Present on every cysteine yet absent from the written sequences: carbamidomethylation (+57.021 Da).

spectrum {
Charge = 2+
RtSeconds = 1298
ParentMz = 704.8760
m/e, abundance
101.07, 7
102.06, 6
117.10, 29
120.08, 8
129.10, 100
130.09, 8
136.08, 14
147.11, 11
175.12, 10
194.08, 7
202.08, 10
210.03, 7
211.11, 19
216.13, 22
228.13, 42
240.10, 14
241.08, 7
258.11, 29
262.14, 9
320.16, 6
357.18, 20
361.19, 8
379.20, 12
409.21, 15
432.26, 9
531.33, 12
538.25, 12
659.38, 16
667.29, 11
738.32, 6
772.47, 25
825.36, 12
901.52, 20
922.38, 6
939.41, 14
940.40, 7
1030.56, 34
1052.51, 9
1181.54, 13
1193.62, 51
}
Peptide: SKYEELQVTVGR (prob. 0.99)
Molecular formula: C61H101N17O21
Monoisotopic mass: 1407.7358 Da
Precursor mass error: +1.2 ppm
Intensity explained: 36%
Bond coverage: 8 of 11
Species: Homo sapiens
Neutral mass: 1407.737 Da
Cleavage: one end was not made by the enzyme
Order not fixed by the main ion series: S1-K2, T9-G11
Annotated peaks:
1193.62	y10
1030.56	y9
772.47	y7
216.13	b2
901.52	y8
659.38	y6
136.08	Y immonium
379.20	b3
531.33	y5
175.12	y1
432.26	y4
361.19	b3-18
101.07	Q immonium
102.06	E immonium

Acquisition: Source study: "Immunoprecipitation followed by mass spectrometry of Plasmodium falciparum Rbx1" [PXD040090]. Organism of origin: Plasmodium falciparum 3D7. Sample conditions: treatment: Myc-Trap immunoprecipitation; extract: anti-Myc immunoprecipitate eluate. Digestion protease: trypsin. Note that the data were acquired on Q Exactive HF with HCD fragmentation.